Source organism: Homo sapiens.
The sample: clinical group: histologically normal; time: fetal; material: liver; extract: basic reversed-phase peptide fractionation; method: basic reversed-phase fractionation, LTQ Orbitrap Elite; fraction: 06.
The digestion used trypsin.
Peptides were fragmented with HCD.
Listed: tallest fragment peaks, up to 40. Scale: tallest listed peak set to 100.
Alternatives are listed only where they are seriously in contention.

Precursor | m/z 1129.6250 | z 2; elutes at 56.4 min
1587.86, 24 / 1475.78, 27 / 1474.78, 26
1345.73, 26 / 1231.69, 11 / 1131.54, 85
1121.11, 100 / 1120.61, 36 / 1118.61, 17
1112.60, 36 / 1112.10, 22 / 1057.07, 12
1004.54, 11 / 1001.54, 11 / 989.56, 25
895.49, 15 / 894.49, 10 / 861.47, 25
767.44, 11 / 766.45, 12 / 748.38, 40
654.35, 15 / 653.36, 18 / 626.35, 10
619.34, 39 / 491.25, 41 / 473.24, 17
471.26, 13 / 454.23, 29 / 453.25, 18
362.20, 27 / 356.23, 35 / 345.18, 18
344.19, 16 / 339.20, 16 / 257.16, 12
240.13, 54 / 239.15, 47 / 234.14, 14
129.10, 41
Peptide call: QKVDSLLENLEKIEKEQSK
How sure: 0.99
Modified residues: none
Theoretical neutral mass: 2257.2165 Da
Precursor error: +8.4 ppm
Neutral mass: 2257.235 Da
Peak assignments:
1587.86, 24 = y13 / 1475.78, 27 = y12 isotope / 1474.78, 26 = y12
1345.73, 26 = y11 / 1231.69, 11 = y10 / 1131.54, 85 = ?
1121.11, 100 = prec-NH3^2+ / 1120.61, 36 = prec-H2O^2+ / 1118.61, 17 = y9
1112.60, 36 = ? / 1112.10, 22 = ? / 1057.07, 12 = y18-NH3^2+
1004.54, 11 = b17-NH3^2+ / 1001.54, 11 = y17^2+ / 989.56, 25 = y8
895.49, 15 = b8-H2O / 894.49, 10 = y15^2+ / 861.47, 25 = y7
767.44, 11 = b7-NH3 / 766.45, 12 = b7-H2O / 748.38, 40 = y6
654.35, 15 = b6-NH3 / 653.36, 18 = b6-H2O / 626.35, 10 = ?
619.34, 39 = y5 / 491.25, 41 = y4 / 473.24, 17 = y4-H2O
471.26, 13 = b4 / 454.23, 29 = b4-NH3 / 453.25, 18 = b4-H2O
362.20, 27 = y3 / 356.23, 35 = b3 / 345.18, 18 = y3-NH3
344.19, 16 = y3-H2O / 339.20, 16 = b3-NH3 / 257.16, 12 = b2
240.13, 54 = b2-NH3 / 239.15, 47 = b2-H2O / 234.14, 14 = y2
129.10, 41 = y1-H2O